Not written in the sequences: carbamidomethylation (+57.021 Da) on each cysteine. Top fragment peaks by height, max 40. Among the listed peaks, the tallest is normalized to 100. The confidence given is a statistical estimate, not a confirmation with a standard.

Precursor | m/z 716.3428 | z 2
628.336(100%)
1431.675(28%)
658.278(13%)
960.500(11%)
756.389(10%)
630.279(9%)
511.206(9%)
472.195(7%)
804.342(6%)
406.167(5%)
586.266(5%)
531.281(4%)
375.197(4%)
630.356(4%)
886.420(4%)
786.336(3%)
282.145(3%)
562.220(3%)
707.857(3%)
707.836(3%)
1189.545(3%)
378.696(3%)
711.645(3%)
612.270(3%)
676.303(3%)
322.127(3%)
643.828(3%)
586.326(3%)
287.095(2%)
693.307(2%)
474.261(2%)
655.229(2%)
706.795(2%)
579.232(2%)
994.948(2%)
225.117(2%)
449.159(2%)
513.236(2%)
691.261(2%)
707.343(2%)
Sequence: ELGGDGFQPGVEAR
Confidence: 99%
Modifications: none; Chemical formula: C61H94N18O22; Error: -5.6 ppm; Explained intensity: 79%; Backbone bonds with an ion: 7 of 13; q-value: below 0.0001; Neutral mass: 1430.671 Da; Residues whose order the peaks leave open: E1-L2, G3-D5, G6-F7, E12-R14
Ions assigned: 225.117 -> b2-H2O, 282.145 -> b3-H2O, 287.095 -> int GGDG, 375.197 -> y3, 378.696 -> y7 2+, 472.195 -> b5, 474.261 -> y4, 511.206 -> b6-H2O, 531.281 -> y5, 586.266 -> y12-H2O 2+, 628.336 -> y6, 658.278 -> b7-H2O, 707.343 -> parent-H2O 2+, 707.836 -> parent-NH3 2+, 756.389 -> y7, 786.336 -> b8-H2O, 804.342 -> b8, 886.420 -> y8-NH3, 960.500 -> y9, 1189.545 -> y12, 1431.675 -> parent

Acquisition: The sample was digested using trypsin.